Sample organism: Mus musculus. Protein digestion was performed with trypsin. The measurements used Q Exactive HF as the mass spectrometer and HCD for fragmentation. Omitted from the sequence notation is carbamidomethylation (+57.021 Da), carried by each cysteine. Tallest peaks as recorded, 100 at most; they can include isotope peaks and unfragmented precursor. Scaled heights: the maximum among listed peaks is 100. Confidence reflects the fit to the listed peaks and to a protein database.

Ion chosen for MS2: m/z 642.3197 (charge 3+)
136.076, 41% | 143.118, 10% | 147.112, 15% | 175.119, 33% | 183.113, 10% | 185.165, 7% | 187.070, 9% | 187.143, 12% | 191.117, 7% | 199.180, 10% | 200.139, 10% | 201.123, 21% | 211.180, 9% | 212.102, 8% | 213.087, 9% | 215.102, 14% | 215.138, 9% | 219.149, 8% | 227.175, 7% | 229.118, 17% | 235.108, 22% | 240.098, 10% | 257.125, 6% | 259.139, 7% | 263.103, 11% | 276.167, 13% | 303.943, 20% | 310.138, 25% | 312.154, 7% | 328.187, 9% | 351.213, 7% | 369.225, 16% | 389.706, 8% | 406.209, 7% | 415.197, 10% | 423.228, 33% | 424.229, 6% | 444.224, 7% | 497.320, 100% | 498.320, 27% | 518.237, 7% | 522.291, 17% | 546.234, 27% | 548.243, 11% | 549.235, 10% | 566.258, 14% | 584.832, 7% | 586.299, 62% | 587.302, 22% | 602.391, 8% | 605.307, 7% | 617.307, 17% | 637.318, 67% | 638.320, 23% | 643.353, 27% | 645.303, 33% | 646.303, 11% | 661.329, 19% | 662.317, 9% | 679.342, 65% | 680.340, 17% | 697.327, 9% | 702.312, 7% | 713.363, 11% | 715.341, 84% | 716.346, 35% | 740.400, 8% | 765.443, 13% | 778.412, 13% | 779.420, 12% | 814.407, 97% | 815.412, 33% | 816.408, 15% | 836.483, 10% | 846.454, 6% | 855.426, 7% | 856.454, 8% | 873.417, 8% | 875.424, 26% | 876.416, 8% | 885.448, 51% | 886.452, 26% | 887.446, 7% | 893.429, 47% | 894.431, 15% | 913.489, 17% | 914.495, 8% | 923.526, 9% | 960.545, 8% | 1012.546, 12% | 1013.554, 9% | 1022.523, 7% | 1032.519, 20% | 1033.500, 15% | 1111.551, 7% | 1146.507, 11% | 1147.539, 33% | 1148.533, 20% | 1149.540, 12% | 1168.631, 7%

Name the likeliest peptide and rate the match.
QQPPDLVDFAVEYFTR
Reliability: very high, 99%

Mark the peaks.
Imm-Y = 136.076, y1 = 175.119, internal DL-CO = 201.123, internal PD = 213.087, internal VD = 215.102, internal DL = 229.118, internal DF-CO = 235.108, b2-NH3 = 240.098, b2 = 257.125, y2-NH3 = 259.139, internal DF = 263.103, y2 = 276.167, internal PPD = 310.138, internal DLV = 328.187, y3-NH3 = 406.209, internal PPDLV = 522.291, b5-H2O = 548.243, b5-NH3 = 549.235, b5 = 566.258, y4 = 586.299, y4 iso1 = 587.302, internal PPDLVD = 637.318, internal PPDLVD iso1 = 638.320, b6-H2O = 661.329, b6-NH3 = 662.317, b6 = 679.342, b6 iso1 = 680.340, y5-H2O = 697.327, y5 = 715.341, y5 iso1 = 716.346, b7 = 778.412, b7 iso1 = 779.420, y6 = 814.407, y6 iso1 = 815.412, y6 iso2 = 816.408, b8-H2O = 875.424, b8-NH3 = 876.416, y7 = 885.448, y7 iso1 = 886.452, b8 = 893.429, b8 iso1 = 894.431, y8 = 1032.519, b10 = 1111.551, y9 = 1147.539, y9 iso1 = 1148.533, y9 iso2 = 1149.540

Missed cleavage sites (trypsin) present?
No, none.

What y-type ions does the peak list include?
y1, y2, y4, y5, y6, y7, y8 and y9.